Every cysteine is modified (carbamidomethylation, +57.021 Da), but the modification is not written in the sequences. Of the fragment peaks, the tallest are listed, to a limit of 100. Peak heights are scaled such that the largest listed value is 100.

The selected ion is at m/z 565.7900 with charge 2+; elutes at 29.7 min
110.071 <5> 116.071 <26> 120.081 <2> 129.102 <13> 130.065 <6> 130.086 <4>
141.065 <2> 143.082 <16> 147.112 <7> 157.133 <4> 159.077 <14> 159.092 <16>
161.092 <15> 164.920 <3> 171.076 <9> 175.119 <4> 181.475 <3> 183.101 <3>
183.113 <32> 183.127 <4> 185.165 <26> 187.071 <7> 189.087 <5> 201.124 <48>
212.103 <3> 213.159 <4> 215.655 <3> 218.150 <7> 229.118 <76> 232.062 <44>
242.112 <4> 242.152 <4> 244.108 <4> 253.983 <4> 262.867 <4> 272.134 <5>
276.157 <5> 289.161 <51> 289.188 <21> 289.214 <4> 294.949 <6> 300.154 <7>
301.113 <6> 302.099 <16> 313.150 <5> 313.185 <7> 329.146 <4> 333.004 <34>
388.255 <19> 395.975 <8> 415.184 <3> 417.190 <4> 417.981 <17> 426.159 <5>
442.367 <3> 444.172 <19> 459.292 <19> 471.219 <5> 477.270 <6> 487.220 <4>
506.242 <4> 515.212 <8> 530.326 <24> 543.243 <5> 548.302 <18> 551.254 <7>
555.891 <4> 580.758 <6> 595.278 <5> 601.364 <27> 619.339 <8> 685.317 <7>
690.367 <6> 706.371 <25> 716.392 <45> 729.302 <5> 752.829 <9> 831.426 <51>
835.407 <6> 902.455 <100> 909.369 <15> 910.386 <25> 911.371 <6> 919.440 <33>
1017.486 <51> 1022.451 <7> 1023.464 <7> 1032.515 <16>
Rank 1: LDADDAAAVAAK
P(correct): 99%
PTMs: none
Formula: C47H79N13O19
Calculated monoisotopic mass: 1129.5615 Da
Error: +3.5 ppm
Intensity explained: 47%
Bonds covered: 11 of 11
Protein: Tribbles homolog 1 (TRIB1, Q96RU8)
Protein positions: 35-46
Organism: Homo sapiens
Peak labels: 902.455 y10 | 229.118 b2 | 831.426 y9 | 1017.486 y11 | 201.124 a2 | 716.392 y8 | 601.364 y7 | 530.326 y6 | 289.188 y3 | 388.255 y4 | 459.292 y5 | 302.099 internal DAD | 143.082 internal AA | 159.077 internal DA-CO | 129.102 y1-H2O | 300.154 b3 | 313.185 internal AAAV | 147.112 y1 | 218.150 y2 | 187.071 internal DA | 329.146 internal DAAA | 130.086 y1-NH3 | 242.152 internal AAV | 415.184 b4

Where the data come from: Origin (species): Homo sapiens. Fragmentation method: HCD.